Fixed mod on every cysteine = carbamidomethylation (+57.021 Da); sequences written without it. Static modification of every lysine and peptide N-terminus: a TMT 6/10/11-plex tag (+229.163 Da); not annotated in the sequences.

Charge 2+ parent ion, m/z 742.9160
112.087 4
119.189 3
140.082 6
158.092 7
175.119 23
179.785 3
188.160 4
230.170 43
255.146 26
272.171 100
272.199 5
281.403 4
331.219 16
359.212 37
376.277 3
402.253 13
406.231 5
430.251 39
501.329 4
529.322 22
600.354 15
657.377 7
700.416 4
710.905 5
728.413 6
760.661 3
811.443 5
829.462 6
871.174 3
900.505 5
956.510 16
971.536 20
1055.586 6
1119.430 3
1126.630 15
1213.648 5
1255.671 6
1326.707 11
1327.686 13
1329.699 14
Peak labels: y(1) +R at 175.119, y(2) +P at 272.171, y(10) at 956.510, y(11) +V at 1055.586, y(12) +A at 1126.630, b(1) +E at 359.212, b(2) +A at 430.251, b(3) +V at 529.322, b(4) +A at 600.354, b(5) +G at 657.377, b(6) +A at 728.413, b(7) +T at 829.462, b(8) +A at 900.505, b(9) +A at 971.536, b(11) +LE at 1213.648, y(1)-NH3 at 158.092, y(2)-NH3 at 255.146, b(7)-H2O at 811.443, a(1) at 331.219, a(2) at 402.253, a(3) at 501.329, a(6) at 700.416, immonium R-NH3 at 112.087, tag ion at 230.170
Best hit: EAVAGATAALEPR
Assignment confidence: 0.99
Elemental formula: C61[13C]4H110N17[15N]O21
Calculated monoisotopic mass: 1483.8197 Da
Explained intensity: 83%
Bond coverage: 11 of 12
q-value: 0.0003
Source protein: NUAK family SNF1-like kinase 1 (NUAK1, O60285)
Residues: 25-37
Organism: Homo sapiens

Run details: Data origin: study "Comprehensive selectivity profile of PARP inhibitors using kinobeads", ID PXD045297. The sample was taken from Homo sapiens. Sample conditions: material: lysate mix of HEK293, K-562, HepG2 cells and placenta; method: kinobeads pull-down, TMT labelled. Protein digestion was performed with trypsin.